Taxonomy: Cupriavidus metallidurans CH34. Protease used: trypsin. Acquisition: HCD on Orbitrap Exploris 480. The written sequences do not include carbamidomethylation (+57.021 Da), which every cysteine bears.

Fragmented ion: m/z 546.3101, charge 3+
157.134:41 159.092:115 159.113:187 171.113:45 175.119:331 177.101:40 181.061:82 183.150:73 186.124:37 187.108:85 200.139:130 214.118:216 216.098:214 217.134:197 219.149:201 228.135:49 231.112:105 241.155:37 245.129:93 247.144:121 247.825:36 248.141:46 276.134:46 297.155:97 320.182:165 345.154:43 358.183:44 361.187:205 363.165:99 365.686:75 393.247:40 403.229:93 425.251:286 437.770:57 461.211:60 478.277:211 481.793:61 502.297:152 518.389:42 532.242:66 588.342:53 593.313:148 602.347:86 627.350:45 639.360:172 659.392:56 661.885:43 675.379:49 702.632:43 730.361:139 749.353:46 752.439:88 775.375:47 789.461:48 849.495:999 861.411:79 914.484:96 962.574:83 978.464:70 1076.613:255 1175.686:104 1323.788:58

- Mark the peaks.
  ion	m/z
a2	159.113
y1	175.119
internal-VN-CO	186.124
b2	187.108
internal-NL-CO	200.139
internal-VN	214.118
internal-SQ	216.098
internal-FV-CO	219.149
internal-NL	228.135
internal-FV	247.144
internal-QF-CO	248.141
internal-QF	276.134
b3-H2O	297.155
y5++	320.182
internal-SQF-H2O	345.154
internal-FVN	361.187
internal-SQF	363.165
y3	403.229
y7++	425.251
y8++	481.793
y4	502.297
y10++	588.342
y5	639.360
y11++	661.885
internal-PLHVLD	675.379
y6	752.439
y7	849.495
y8	962.574
y9	1076.613
y10	1175.686

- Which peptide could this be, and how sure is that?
  VSQFVNLPLHVLDR (99%)

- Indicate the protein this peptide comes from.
  Arsenate reductase (Thioredoxin family) (arsC2, Q1LRK9), residues 138 to 151.